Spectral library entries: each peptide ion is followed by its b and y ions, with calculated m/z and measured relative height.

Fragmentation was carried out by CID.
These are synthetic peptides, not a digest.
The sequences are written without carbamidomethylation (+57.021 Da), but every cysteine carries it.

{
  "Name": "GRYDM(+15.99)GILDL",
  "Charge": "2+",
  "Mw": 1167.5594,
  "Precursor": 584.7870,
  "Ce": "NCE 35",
  "x": [214.130,247.129,320.131,348.642,360.213,377.193,405.184,461.726,473.297,492.220,519.240,530.318,556.276,639.255,677.354,696.277,792.381,809.361,922.445,955.444,1037.472],
  "int": [1,12,1,1,9,1,4,8,2,3,100,2,15,3,1,3,1,23,25,1,10],
  "assignment": ["b2+","y2+","b5++","b6++","y3+","b3+","b7++","b8++","y4+","b4+","b9++","y5+","y9++","b5+","y6+","b6+","y7+","b7+","b8+","y8+","b9+"]
}

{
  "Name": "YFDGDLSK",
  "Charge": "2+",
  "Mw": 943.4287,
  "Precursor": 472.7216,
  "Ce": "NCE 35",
  "x": [147.113,231.632,234.145,260.142,311.139,317.656,347.229,391.190,426.166,483.187,519.277,598.214,634.304,711.298,781.373,798.330],
  "int": [1,1,2,1,38,1,1,2,1,1,1,1,100,1,13,1],
  "assignment": ["y1+","y4++","y2+","y5++","b2+","y6++","y3+","y7++","b3+","b4+","y5+","b5+","y6+","b6+","y7+","b7+"]
}

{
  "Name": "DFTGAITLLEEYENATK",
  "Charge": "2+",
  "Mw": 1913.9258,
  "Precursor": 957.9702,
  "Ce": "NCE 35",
  "x": [319.198,364.150,421.172,433.241,492.209,492.219,562.283,605.293,605.304,706.341,712.369,725.346,776.399,819.425,826.923,854.389,932.509,983.432,1061.551,1096.516,1190.594,1209.600,1310.647,1353.657,1423.731,1482.700,1494.769,1551.790,1596.743,1652.838,1667.780,1768.828],
  "int": [3,1,1,19,15,15,20,21,21,13,1,36,1,38,10,44,58,95,26,100,22,32,74,14,23,21,3,5,7,1,13,11],
  "assignment": ["y3+","b3+","b4+","y4+","b5+","y8++","y5+","b6+","y10++","b7+","y12++","y6+","y14++","b8+","y15++","y7+","b9+","y8+","b10+","y9+","b11+","y10+","y11+","b12+","y12+","b13+","y13+","y14+","b14+","y15+","b15+","b16+"]
}

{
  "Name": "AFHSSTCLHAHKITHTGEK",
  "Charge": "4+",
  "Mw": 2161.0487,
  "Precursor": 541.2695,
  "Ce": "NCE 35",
  "x": [167.092,191.099,219.113,222.106,224.782,276.155,286.145,305.175,316.145,333.177,336.669,347.824,350.861,356.172,371.503,374.540,393.211,417.189,420.227,434.225,443.204,452.703,457.259,459.888,497.582,511.265,521.232,525.788,530.236,531.265,544.947,556.751,561.307,571.283,573.958,576.951,602.969,610.634,625.280,629.836,631.283,648.655,672.331,672.655,686.378,689.328,697.678,745.870,766.394,785.415,791.314,796.394,816.917,860.433,864.923,903.949,904.398,913.510,915.447,972.479,1041.457,1050.569,1112.494,1377.648],
  "int": [1,9,4,1,4,3,3,1,2,3,4,2,1,20,2,3,5,2,7,11,8,6,11,20,42,23,30,57,40,4,3,7,16,13,19,13,99,13,12,30,14,100,81,81,16,18,20,4,9,12,4,3,9,5,1,1,5,2,1,1,1,1,1,1],
  "assignment": ["y3++","y5+++","b2+","b4++","y6+++","y2+","y5++","y8+++","b6++","y3+","y6++","b9+++","y9+++","b3+","b10+++","y10+++","y7++","b11+++","y11+++","y4+","b4+","b8++","y8++","b12+++","b13+++","y13+++","b9++","y9++","b5+","b14+++","y14+++","b10++","y10++","y5+","y15+++","b15+++","y16+++","b16+++","b11++","y11++","b6+","y17+++","y6+","b18+++","y12++","b12++","y18+++","b13++","y13++","y7+","b7+","b14++","y14++","y15++","b15++","y16++","b8+","y8+","b16++","y17++","b9+","y9+","b10+","b12+"]
}

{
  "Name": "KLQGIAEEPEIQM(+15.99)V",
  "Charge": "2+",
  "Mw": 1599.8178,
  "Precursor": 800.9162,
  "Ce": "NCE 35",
  "x": [242.186,265.122,370.245,393.180,427.266,435.240,506.264,540.350,548.288,604.830,611.388,635.307,668.859,732.360,740.430,742.377,861.402,869.473,966.525,990.445,1061.482,1095.568,1174.566,1208.652,1231.588,1336.711,1359.646,1472.730,1483.746],
  "int": [1,8,3,13,2,1,7,33,1,2,13,1,7,100,33,64,18,97,1,9,38,17,1,49,6,32,3,1,1],
  "assignment": ["b2+","y2+","b3+","y3+","b4+","b8++","y4+","b5+","b10++","b11++","b6+","y5+","b12++","y6+","b7+","b13++","y7+","b8+","b9+","y8+","y9+","b10+","y10+","b11+","y11+","b12+","y12+","y13+","b13+"]
}

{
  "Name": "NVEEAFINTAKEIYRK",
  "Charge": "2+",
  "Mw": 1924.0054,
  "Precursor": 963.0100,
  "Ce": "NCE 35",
  "x": [303.214,343.161,466.277,472.204,504.795,543.241,579.361,609.312,618.359,690.309,691.893,708.404,727.412,730.375,791.933,803.393,836.499,856.454,889.957,905.989,907.536,917.436,1008.584,1018.484,1089.521,1122.627,1217.616,1235.711,1346.659,1382.779,1453.816,1459.743,1582.859,1622.806,1711.901,1778.907],
  "int": [3,5,8,11,1,12,25,6,5,27,11,36,40,4,53,19,32,62,94,15,60,13,30,10,14,100,8,59,21,48,24,15,8,5,8,2],
  "assignment": ["y2+","b3+","y3+","b4+","y8++","b5+","y4+","b11++","y10++","b6+","y11++","y5+","y12++","b13++","y13++","b7+","y6+","y14++","b15++","y15++","y7+","b8+","y8+","b9+","b10+","y9+","b11+","y10+","b12+","y11+","y12+","b13+","y13+","b14+","y14+","b15+"]
}

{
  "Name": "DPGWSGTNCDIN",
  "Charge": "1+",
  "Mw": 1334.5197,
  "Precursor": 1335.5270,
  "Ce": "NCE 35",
  "x": [543.220,600.241,635.245,701.289,736.293,793.315,815.332,880.346,975.362,1066.426,1090.389,1123.447,1203.474,1220.500],
  "int": [2,1,5,8,2,7,9,19,16,5,24,41,100,12],
  "assignment": ["b5+","b6+","y5+","b7+","y6+","y7+","b8+","y8+","b9+","y9+","b10+","y10+","b11+","y11+"]
}

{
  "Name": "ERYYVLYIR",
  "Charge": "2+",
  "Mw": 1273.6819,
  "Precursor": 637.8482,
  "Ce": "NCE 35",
  "x": [282.679,286.151,288.203,449.214,451.266,494.250,550.792,564.350,573.327,612.278,663.419,711.346,824.430,826.482,987.493,989.545,1100.578],
  "int": [1,4,1,1,6,1,1,12,100,1,7,3,9,9,11,19,12],
  "assignment": ["y4++","b2+","y2+","b3+","y3+","b7++","b8++","y4+","y8++","b4+","y5+","b5+","b6+","y6+","b7+","y7+","b8+"]
}

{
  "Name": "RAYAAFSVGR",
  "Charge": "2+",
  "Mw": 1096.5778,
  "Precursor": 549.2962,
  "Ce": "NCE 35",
  "x": [175.119,228.146,232.140,267.145,283.158,331.209,340.679,354.195,384.195,391.209,418.241,433.730,462.240,462.246,471.246,533.283,565.309,636.346,680.352,707.383,767.383,866.452,870.447,923.473,941.484],
  "int": [17,3,4,1,1,6,1,1,5,5,10,1,11,11,3,24,28,23,37,23,42,54,56,57,100],
  "assignment": ["y1+","b2+","y2+","b5++","y5++","y3+","b6++","y7++","b7++","b3+","y4+","b8++","b9++","b4+","y9++","b5+","y5+","y6+","b6+","y7+","b7+","b8+","y8+","b9+","y9+"]
}

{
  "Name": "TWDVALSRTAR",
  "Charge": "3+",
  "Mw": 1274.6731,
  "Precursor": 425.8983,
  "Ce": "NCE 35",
  "x": [175.119,246.156,252.156,288.134,295.672,347.204,352.214,387.733,403.161,437.267,465.246,494.780,502.230,503.305,551.288,573.267,587.820,590.337,686.351,703.421],
  "int": [1,1,1,22,1,1,1,4,3,11,1,100,1,1,1,1,11,1,1,1],
  "assignment": ["y1+","y2+","y4++","b2+","y5++","y3+","y6++","y7++","b3+","y8++","b8++","y9++","b4+","y4+","b10++","b5+","y10++","y5+","b6+","y6+"]
}

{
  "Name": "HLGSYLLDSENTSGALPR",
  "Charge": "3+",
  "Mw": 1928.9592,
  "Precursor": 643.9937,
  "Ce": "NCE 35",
  "x": [193.132,198.106,251.150,257.161,272.172,300.677,308.172,336.179,351.201,385.256,392.721,395.204,408.222,450.235,456.293,472.743,493.751,513.314,516.259,558.267,558.272,573.773,600.346,615.293,630.315,665.817,671.351,686.857,701.394,709.333,737.844,768.389,773.363,784.435,811.905,815.437,829.905,840.415,878.431,899.462,944.480,986.494,1031.512,1115.537,1146.539,1229.580,1259.623,1330.627,1545.718],
  "int": [1,1,1,1,32,1,1,1,1,21,3,1,1,2,6,1,4,20,2,5,5,1,19,4,2,13,8,1,6,9,5,1,46,7,5,8,100,1,2,8,1,2,1,4,1,2,1,1,1],
  "assignment": ["y3++","b4++","b2+","y5++","y2+","y6++","b3+","b6++","y7++","y3+","b7++","b4+","y8++","b8++","y4+","y9++","b9++","y5+","y10++","b5+","b10++","y11++","y6+","b11++","y12++","b12++","b6+","y13++","y7+","b13++","b14++","y14++","b15++","b7+","y15++","y8+","b16++","y16++","b17++","b8+","y9+","b9+","y10+","b10+","y11+","b11+","y12+","b12+","b15+"]
}

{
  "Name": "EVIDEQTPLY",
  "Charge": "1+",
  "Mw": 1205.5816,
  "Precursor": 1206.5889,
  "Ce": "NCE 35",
  "x": [342.202,392.218,457.229,493.266,586.272,621.324,714.330,750.367,815.378,865.394,912.431,978.478,1025.515,1077.546],
  "int": [1,7,4,11,9,5,11,2,100,4,3,4,27,1],
  "assignment": ["b3+","y3+","b4+","y4+","b5+","y5+","b6+","y6+","b7+","y7+","b8+","y8+","b9+","y9+"]
}

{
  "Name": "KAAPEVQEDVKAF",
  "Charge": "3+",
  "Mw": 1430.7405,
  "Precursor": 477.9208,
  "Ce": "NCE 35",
  "x": [166.086,183.113,200.139,232.647,237.123,249.140,271.176,290.160,298.674,354.682,362.703,365.218,368.229,418.711,427.224,464.287,468.245,484.738,497.272,532.767,534.272,579.314,581.293,596.340,598.320,616.812,633.838,652.330,708.356,724.399,836.415,853.441,935.483,968.468,1067.537],
  "int": [11,1,2,1,10,2,20,2,31,15,42,18,2,61,46,19,16,5,64,1,11,62,29,69,20,3,64,2,100,21,9,1,1,1,4],
  "assignment": ["y1+","y3++","b2+","y4++","y2+","b5++","b3+","y5++","b6++","y6++","b7++","y3+","b4+","y7++","b8++","y4+","y8++","b9++","b5+","y9++","b10++","y5+","y10++","b6+","b11++","y11++","b12++","y12++","y6+","b7+","y7+","b8+","y8+","b9+","b10+"]
}